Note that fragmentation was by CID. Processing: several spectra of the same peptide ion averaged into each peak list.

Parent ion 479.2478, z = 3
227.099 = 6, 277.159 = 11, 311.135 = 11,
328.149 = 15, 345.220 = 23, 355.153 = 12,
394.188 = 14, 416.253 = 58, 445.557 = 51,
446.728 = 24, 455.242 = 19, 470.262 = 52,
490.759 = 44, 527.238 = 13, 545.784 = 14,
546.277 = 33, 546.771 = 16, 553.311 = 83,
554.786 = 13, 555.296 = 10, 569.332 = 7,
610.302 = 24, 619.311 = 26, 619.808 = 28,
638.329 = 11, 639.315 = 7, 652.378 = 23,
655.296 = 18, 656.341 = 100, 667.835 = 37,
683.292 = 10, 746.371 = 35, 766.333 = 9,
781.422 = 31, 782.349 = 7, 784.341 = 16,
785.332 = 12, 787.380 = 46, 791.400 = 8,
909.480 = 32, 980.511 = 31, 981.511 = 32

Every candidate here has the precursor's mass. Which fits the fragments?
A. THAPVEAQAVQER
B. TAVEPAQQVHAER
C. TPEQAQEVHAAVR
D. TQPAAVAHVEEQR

C fits best. Count of matched b and y ions: 1 for A, 1 for B, 17 for C and 2 for D.

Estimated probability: 0.99
Matched peaks:
  227.10 int(PE)
  277.16 y5^2
  328.15 b3
  345.22 y3
  355.15 int(PEQ)
  416.25 y4
  445.56 y12^3
  446.73 y8-NH3^2
  455.24 y8^2
  490.76 y9^2
  527.24 b5
  545.78 y10-H2O^2
  546.28 y10-NH3^2
  546.77 y10-NH3^2+i
  553.31 y5
  554.79 y10^2
  555.30 y10^2+i
  610.30 y11-H2O^2
  619.31 y11^2
  619.81 y11^2+i
  652.38 y6
  655.30 b6
  667.84 y12^2
  683.29 int(PEQAQE)
  766.33 b7-H2O
  781.42 y7
  784.34 b7
  785.33 b7+i
  909.48 y8
  980.51 y9
  981.51 y9+i